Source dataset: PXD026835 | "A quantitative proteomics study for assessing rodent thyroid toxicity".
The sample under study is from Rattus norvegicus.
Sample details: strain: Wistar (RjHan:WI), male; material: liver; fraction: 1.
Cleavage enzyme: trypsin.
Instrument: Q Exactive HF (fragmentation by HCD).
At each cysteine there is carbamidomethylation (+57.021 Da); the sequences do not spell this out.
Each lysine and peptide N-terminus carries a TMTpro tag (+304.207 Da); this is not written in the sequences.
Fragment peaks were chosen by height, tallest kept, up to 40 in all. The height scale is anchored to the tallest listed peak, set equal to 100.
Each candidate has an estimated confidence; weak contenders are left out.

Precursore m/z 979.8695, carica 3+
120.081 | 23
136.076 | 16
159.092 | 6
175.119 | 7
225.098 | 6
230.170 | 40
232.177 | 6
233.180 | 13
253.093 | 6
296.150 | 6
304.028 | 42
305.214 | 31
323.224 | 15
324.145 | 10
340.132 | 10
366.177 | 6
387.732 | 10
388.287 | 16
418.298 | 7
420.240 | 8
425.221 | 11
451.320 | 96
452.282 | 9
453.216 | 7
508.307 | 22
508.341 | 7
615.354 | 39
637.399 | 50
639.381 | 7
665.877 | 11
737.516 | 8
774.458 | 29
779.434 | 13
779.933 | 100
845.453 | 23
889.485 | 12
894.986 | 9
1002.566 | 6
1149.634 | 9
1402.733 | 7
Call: KYDVDTLDMVFLDHWK 99%
Mods: only the fixed ones
Monoisotopic mass: 2936.5928 Da
Explained intensity: 70%
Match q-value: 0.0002
Order not fixed by the main ion series: Y2-D3, V4-D5, L7-D8
Matched peaks: b8++ (779.933); y1 (451.320); y2 (637.399); b5++ (615.354); intact tag (305.214); y3 (774.458); imm F (120.081); b9++ (845.453); b3++ (508.307); imm Y (136.076); y4 (889.485); b6++ (665.877); y3++ (387.732); int HW (324.145); y6 (1149.634); b10++ (894.986); b1 (737.516); int LDH (366.177); int DH (253.093); int DH-CO (225.098); imm W (159.092); y5 (1002.566); int HW-CO (296.150)